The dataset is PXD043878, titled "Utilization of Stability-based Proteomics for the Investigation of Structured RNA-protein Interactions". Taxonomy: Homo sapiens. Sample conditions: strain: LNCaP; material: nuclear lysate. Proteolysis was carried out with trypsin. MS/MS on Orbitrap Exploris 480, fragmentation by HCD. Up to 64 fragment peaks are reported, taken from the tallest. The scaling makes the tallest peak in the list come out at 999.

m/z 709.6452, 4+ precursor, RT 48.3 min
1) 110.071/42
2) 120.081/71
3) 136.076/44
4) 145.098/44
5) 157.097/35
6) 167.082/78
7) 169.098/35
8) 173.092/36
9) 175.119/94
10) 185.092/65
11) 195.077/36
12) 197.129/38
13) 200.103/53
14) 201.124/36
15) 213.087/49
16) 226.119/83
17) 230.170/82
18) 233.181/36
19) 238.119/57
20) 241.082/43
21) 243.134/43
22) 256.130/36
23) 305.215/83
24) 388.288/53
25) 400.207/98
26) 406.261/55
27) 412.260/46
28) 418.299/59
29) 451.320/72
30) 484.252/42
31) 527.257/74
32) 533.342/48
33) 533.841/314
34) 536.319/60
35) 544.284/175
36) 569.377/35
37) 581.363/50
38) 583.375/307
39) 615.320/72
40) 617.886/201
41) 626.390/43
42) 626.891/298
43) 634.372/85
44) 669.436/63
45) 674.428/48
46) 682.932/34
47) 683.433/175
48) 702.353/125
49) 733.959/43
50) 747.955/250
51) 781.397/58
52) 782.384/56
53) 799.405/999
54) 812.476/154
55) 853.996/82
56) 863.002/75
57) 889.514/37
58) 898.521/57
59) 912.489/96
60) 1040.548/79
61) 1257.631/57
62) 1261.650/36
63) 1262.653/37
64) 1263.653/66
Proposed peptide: [TMTpro]-TLDK[TMTpro]VSLEETAQLPSAPQGSR, probability 0.99
PTMs: a TMTpro tag on the N-terminus and a TMTpro tag on K4 | Chemical formula: C110[13C]14H209N29[15N]4O41 | Calculated monoisotopic mass: 2834.5635 Da | Precursor error: -4.2 ppm | Bond coverage: 16 of 20 | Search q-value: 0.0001 | Source protein: Partner of Y14 and mago (PYM1, Q9BRP8) | Residues: 112-132 | Organism: Homo sapiens | Precursor neutral mass: 2834.552 Da
Ion assignments: 145.098 = int TA-CO | 157.097 = int PS-CO | 167.082 = int PS-H2O | 169.098 = int AP | 173.092 = int TA | 175.119 = y1 | 185.092 = int PS | 200.103 = int AQ | 201.124 = int SL | 226.119 = int PQ | 238.119 = int PSA-H2O | 243.134 = int LE | 256.130 = int PSA | 305.215 = tag ion | 400.207 = y8 2+ | 406.261 = b1 | 527.257 = y5-NH3 | 533.841 = b4 2+ | 544.284 = y5 | 583.375 = b5 2+ | 615.320 = y6 | 617.886 = b6-H2O 2+ | 626.891 = b6 2+ | 634.372 = b3 | 674.428 = b7-H2O 2+ | 683.433 = b7 2+ | 702.353 = y7 | 747.955 = b8 2+ | 781.397 = y8-H2O | 782.384 = y8-NH3 | 799.405 = y8 | 812.476 = b9 2+ | 853.996 = b10-H2O 2+ | 863.002 = b10 2+ | 889.514 = b11-H2O 2+ | 898.521 = b11 2+ | 912.489 = y9 | 1040.548 = y10